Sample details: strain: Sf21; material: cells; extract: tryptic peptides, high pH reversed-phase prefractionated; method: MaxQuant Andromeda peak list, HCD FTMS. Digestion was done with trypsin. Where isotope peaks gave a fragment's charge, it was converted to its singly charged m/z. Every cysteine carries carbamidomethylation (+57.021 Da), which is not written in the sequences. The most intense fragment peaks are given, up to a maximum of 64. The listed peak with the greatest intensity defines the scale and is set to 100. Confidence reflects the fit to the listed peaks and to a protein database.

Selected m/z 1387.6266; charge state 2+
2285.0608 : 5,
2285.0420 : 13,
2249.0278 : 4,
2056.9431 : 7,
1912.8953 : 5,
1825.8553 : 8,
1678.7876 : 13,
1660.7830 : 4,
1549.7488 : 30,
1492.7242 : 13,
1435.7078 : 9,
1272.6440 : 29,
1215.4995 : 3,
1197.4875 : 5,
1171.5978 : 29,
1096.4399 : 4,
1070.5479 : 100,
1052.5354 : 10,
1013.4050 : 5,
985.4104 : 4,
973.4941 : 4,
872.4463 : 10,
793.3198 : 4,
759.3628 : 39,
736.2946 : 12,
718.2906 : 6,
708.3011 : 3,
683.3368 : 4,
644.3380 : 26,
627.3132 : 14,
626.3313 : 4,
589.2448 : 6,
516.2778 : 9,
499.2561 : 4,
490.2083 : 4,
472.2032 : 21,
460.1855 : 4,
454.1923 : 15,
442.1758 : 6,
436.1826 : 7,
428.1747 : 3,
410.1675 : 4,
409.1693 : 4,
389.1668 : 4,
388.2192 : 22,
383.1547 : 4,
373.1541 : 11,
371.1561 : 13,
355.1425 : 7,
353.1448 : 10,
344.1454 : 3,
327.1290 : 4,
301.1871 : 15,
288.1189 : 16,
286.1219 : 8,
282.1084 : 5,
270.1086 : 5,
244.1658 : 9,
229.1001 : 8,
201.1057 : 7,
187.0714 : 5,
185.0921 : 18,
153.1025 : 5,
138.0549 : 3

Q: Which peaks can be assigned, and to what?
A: 244.1658 -> y2; 301.1871 -> y3; 388.2192 -> y4; 516.2778 -> y5; 644.3380 -> y6; 759.3628 -> y7; 872.4463 -> y8; 973.4941 -> y9; 1070.5479 -> y10; 1171.5978 -> y11; 1272.6440 -> y12; 1435.7078 -> y13; 1492.7242 -> y14; 1549.7488 -> y15; 1678.7876 -> y16; 1825.8553 -> y17; 1912.8953 -> y18; 2056.9431 -> y20; 2285.0420 -> y22; 187.0714 -> b2; 288.1189 -> b3; 389.1668 -> b4; 499.2561 -> y5-NH3; 626.3313 -> y6-H2O; 627.3132 -> y6-NH3; 1052.5354 -> y10-H2O; 1660.7830 -> y16-H2O; 270.1086 -> b3-H2O; 371.1561 -> b4-H2O; 472.2032 -> b5-H2O; 201.1057 -> int PM-CO; 229.1001 -> int PM; 286.1219 -> int PMG; 373.1541 -> int PMGS; 460.1855 -> int PMGSS; 683.3368 -> int PTIDQQ

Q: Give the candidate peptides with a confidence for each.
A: ADTTTPMGSSFEGGYTTPTIDQQSGPK - very strong